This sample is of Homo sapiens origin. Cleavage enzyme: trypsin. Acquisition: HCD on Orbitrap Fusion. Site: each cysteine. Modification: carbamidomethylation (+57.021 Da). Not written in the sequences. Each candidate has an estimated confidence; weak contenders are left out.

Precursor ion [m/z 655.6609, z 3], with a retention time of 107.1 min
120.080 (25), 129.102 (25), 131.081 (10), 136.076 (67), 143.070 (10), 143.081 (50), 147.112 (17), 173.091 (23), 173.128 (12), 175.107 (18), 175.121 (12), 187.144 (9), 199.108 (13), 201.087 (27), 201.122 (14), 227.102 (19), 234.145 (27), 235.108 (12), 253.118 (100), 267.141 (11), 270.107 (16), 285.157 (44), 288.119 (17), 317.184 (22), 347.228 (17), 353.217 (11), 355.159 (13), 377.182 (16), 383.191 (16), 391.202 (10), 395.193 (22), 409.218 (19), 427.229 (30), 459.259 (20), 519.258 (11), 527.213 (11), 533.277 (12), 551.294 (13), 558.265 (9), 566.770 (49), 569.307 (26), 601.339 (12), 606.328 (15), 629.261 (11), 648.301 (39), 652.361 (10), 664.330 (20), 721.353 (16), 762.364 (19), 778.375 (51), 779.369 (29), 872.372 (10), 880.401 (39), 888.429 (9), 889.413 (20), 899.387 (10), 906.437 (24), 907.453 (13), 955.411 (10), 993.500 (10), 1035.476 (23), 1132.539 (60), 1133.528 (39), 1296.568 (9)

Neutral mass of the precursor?
1963.961 Da, where the mass equals 3 times (m/z − 1.00728).

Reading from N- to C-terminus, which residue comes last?
The residue is lysine (K).

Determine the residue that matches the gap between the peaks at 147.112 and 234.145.
It works out to 87.033, which fits serine (S) (residue mass 87.032).

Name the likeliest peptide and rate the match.
AESLIGVYPEQGDCVISK [0.99]

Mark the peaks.
y1 at 147.112, y2 at 234.145, y3 at 347.228, y5 at 606.328, y6 at 721.353, y7 at 778.375, y8 at 906.437, y9 at 1035.476, y10 at 1132.539, y10²⁺ at 566.770, y11²⁺ at 648.301, b2 at 201.087, b3 at 288.119, y1-H2O at 129.102, y8-H2O at 888.429, y8-NH3 at 889.413, b3-H2O at 270.107, b4-H2O at 383.191, b7-H2O at 652.361, a2 at 173.091, int. PEQ at 355.159, int. PEQGD at 527.213, immonium Y at 136.076